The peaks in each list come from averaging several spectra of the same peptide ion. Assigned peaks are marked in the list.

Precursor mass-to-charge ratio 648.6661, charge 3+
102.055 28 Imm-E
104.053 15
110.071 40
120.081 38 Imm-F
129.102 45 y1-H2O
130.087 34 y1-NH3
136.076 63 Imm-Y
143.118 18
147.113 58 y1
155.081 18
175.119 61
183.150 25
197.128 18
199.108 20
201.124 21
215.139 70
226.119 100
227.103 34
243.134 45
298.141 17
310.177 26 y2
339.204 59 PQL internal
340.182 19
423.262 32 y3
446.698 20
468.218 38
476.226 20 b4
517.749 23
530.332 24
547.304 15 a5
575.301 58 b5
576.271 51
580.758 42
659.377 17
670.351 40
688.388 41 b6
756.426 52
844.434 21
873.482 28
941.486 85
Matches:
* RFDGVLASELADPQLYK, carrying a sodium ion in place of a proton (+21.982 Da) at an undetermined site, 90%
Species: Escherichia coli

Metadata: The analysed material came from Escherichia coli. Dissociation method: HCD.